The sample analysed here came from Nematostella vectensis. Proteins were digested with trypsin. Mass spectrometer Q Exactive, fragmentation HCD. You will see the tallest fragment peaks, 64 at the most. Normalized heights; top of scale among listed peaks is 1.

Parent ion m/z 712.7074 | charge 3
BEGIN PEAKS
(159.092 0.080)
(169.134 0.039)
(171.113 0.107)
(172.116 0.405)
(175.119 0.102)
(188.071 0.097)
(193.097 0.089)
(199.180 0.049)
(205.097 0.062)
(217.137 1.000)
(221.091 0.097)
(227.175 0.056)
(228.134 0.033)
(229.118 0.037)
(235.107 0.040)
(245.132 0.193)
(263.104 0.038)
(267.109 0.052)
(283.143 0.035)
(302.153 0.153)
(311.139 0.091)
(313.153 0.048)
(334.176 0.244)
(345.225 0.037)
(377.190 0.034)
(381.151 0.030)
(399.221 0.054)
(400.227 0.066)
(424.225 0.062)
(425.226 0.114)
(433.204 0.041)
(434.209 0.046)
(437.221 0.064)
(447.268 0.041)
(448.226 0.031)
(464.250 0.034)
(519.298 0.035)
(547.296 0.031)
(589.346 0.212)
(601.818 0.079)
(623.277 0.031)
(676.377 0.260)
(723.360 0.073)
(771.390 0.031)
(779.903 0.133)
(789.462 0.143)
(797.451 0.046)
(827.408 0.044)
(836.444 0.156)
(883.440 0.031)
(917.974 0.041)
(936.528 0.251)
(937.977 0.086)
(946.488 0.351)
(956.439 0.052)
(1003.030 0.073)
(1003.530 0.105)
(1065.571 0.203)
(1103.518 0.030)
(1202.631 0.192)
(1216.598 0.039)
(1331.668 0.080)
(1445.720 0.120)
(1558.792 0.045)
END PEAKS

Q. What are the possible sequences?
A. MLGYLLNEHEFLSPFGIR
Confidence: 90%
Next best: none

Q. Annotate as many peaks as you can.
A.
mz,ion
171.113,int(LG)
175.119,y1
193.097,int(GY-CO)
199.180,int(LL-CO)
205.097,int(FG)
217.137,a2
221.091,int(GY)
227.175,int(LL)
228.134,int(LN)
245.132,b2
267.109,int(EH)
302.153,b3
334.176,int(LGY)
345.225,y3
381.151,int(NEH)
589.346,y5
601.818,y10^2
676.377,y6
723.360,y12^2
771.390,y13-NH3^2
779.903,y13^2
789.462,y7
836.444,y14^2
917.974,y15^2
936.528,y8
937.977,y16-NH3^2
946.488,y16^2
1003.030,y17^2
1003.530,y17^2 isotope
1065.571,y9
1202.631,y10
1331.668,y11
1445.720,y12
1558.792,y13